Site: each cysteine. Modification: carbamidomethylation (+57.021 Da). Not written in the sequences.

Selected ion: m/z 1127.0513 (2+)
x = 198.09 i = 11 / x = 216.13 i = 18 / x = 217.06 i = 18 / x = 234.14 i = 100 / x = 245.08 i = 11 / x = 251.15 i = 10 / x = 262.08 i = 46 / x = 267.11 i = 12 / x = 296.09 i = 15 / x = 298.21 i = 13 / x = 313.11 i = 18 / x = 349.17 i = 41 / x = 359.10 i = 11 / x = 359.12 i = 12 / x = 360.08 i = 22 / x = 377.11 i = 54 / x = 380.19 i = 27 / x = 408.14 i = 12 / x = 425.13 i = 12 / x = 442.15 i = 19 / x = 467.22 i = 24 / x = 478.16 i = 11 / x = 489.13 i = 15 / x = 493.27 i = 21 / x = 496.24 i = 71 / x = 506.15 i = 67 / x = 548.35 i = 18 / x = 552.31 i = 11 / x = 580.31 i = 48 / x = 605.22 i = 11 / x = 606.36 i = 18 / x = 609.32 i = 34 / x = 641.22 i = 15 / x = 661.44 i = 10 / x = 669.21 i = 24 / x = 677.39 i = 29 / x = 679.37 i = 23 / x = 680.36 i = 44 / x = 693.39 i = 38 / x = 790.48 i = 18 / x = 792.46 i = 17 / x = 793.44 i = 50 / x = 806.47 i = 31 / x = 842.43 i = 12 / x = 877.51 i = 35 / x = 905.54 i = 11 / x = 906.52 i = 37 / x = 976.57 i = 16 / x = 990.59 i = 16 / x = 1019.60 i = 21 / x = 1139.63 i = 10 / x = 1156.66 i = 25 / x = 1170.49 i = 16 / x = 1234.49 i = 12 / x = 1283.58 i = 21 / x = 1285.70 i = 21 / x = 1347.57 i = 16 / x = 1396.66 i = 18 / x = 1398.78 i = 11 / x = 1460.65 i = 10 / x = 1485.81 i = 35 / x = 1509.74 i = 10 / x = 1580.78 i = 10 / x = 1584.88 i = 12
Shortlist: {"M(+15.99)NDEYVSIEHLILAIFDSK": "99%"}
PTMs: oxidation on M1; Precursor error: -6.8 ppm; Intensity explained: 74%; Bonds covered: 16 of 18; Taxon: Flavobacterium johnsoniae; Order not shown by the fragments: M1-N2, S18-K19
Fragment matches:
198.09 → b2-64
216.13 → y2-18
234.14 → y2
245.08 → int DE
251.15 → int HL
262.08 → b2
267.11 → int EH
298.21 → int ILA
313.11 → b3-64
349.17 → y3
359.10 → b3-18
359.12 → int NDE
360.08 → b3-17
377.11 → b3
380.19 → int IEH
408.14 → int DEY
442.15 → b4-64
467.22 → int SIEH
478.16 → a4
489.13 → b4-17
493.27 → int IEHL
496.24 → y4
506.15 → b4
605.22 → b5-64
609.32 → y5
641.22 → a5
669.21 → b5
680.36 → y6
793.44 → y7
906.52 → y8
1019.60 → y9
1139.63 → y10-17
1156.66 → y10
1170.49 → b10-64
1234.49 → b10
1283.58 → b11-64
1285.70 → y11
1347.57 → b11
1396.66 → b12-64
1398.78 → y12
1460.65 → b12
1485.81 → y13
1509.74 → b13-64
1580.78 → b14-64
1584.88 → y14

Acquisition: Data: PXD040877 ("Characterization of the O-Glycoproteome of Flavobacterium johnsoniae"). The sample was sourced from Flavobacterium johnsoniae UW101. Sample details: strain: UW101; material: soluble fraction; extract: SDS-PAGE gel bands, trypsin digest. Protein cleavage by trypsin. Source instrument: Orbitrap Fusion Lumos.